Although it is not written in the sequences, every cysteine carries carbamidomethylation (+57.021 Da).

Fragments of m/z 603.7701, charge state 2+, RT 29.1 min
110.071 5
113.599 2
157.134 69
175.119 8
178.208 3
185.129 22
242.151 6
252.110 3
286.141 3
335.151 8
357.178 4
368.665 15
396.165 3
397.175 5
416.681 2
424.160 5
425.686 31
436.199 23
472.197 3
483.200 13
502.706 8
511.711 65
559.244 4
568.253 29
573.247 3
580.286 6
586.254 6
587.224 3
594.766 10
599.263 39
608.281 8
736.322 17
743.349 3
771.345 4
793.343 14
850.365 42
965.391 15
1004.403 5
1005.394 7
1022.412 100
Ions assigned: 175.119 [y1]; 335.151 [y2]; 436.199 [y3]; 599.263 [y4]; 736.322 [y5]; 368.665 [y5^2]; 793.343 [y6]; 397.175 [y6^2]; 850.365 [y7]; 425.686 [y7^2]; 965.391 [y8]; 483.200 [y8^2]; 1022.412 [y9]; 511.711 [y9^2]; 568.253 [y10^2]; 185.129 [b2]; 242.151 [b3]; 357.178 [b4]; 608.281 [b7]; 771.345 [b8]; 416.681 [y7-H2O^2]; 1004.403 [y9-H2O]; 1005.394 [y9-NH3]; 502.706 [y9-H2O^2]; 559.244 [y10-H2O^2]; 157.134 [a2]; 580.286 [a7]; 743.349 [a8]; 594.766 [p-H2O^2]; 252.110 [int(GGH)]; 286.141 [int(LGD)]; 110.071 [imm H]
Interpretation: ALGDGGHYTCR
Posterior probability: 99%
Mods: only the fixed ones
Intensity explained: 95%
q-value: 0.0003
Protein's organism: Macaca mulatta
Peptide ends: one end was not made by the enzyme

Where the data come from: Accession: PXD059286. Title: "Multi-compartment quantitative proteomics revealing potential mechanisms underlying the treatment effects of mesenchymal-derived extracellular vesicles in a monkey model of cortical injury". The analysed material came from Macaca mulatta. Sample details: material: depleted plasma; health: cortical injury of primary motor cortex; time: 14 days after injury (before second infusion). Digest: trypsin. Which instrument and fragmentation? Orbitrap Fusion Lumos and HCD.